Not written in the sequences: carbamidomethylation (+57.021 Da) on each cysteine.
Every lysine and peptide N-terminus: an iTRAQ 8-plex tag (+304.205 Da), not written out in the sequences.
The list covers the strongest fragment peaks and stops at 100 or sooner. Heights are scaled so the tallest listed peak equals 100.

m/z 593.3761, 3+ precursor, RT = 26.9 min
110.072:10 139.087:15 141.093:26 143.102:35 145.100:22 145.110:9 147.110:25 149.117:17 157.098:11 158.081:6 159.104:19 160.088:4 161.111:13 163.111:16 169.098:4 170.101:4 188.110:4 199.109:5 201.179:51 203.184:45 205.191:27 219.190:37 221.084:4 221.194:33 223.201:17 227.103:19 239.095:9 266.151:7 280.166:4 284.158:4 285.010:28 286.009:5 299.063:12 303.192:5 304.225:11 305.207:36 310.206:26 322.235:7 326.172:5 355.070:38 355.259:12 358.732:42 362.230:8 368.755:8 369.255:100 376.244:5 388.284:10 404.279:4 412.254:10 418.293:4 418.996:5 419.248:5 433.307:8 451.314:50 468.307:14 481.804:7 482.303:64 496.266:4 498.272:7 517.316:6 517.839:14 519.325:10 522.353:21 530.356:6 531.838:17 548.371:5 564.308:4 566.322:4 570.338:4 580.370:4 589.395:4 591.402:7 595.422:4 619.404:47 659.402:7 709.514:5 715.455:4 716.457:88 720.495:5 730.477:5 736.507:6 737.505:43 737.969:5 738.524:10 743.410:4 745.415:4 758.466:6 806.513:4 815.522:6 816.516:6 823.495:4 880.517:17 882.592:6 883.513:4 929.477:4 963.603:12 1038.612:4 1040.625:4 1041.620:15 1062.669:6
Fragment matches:
y1 +K: 451.31
y2 +A: 522.35
y3 +P: 619.40
y3++: 310.21
y4 +P: 716.46
y4++: 358.73
y5 +V: 815.52
y7 +PE: 1041.62
b1 +K: 737.51
b1++: 369.26
b3 +PE: 963.60
b3++: 482.30
b4 +V: 1062.67
b4++: 531.84
b5++ +P: 580.37
y1-H2O: 433.31
a1: 709.51
Assignment: KPEVPPAK, probability 0.99
PTMs: only the fixed ones
Molecular formula: C61[13C]21H140N19[15N]3O20
Precursor error: -9.3 ppm
Bond coverage: 6 of 7
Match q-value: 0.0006
From protein: Titin (A0A480SN35)
Precursor neutral mass: 1777.106 Da
Residues whose order the peaks leave open: P2-E3

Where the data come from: The origin of the sample is Sus scrofa domesticus. Sample details: run type: fraction series; strain: Duroc x Landrace x Large White crossbred; material: longissimus dorsi skeletal muscle; multiplexed diets: control (1.31% lysine), lysine deficiency (0.83% lysine), lysine rescue, pooled reference; fraction: 14. The digest was prepared with trypsin. Instrument used: Orbitrap Fusion. Fragmentation used: HCD.